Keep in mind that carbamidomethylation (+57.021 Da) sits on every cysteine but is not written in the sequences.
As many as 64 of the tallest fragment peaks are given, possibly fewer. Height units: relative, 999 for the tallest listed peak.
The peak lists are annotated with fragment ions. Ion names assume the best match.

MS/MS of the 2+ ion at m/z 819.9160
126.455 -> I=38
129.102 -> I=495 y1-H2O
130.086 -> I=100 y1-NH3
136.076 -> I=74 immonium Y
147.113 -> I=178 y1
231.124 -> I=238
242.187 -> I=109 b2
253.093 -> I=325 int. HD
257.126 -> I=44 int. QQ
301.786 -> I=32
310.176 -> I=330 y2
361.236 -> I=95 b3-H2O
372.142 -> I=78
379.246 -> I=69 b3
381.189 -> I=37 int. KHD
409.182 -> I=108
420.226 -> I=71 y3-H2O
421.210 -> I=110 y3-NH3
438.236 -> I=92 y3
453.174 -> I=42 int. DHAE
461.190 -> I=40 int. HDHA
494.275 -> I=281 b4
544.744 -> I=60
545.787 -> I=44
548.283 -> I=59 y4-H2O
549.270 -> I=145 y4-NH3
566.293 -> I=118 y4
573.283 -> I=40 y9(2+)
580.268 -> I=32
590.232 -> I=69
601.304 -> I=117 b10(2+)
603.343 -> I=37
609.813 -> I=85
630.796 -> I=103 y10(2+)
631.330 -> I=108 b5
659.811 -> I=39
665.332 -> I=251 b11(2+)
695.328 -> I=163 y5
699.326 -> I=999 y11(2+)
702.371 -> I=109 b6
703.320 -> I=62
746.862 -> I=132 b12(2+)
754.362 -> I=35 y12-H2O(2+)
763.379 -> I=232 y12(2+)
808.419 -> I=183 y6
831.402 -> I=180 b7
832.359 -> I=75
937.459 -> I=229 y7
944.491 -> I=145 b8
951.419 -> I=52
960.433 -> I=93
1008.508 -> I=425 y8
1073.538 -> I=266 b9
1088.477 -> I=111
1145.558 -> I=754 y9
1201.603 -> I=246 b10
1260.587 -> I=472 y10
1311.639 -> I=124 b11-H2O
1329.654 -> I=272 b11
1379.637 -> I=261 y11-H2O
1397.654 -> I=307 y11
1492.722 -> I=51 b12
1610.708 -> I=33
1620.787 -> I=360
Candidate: IKHDHAELEQQYK (secure, 99%)
Monoisotopic mass: 1637.8162 Da
Precursor mass error: +0.8 ppm
Intensity explained: 85%
Backbone bonds with an ion: 12 of 12
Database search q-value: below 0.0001
Organism: Sordaria macrospora
Observed mass: 1637.817 Da

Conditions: Sample origin: Sordaria macrospora. Sample conditions: strain: R19027 (wild type); genotype: wild type; genome: PRJNA391581; material: mycelium; time: 7 days; medium: BMM liquid medium; method: trypsin digestion, pH 8. The digest was prepared with trypsin.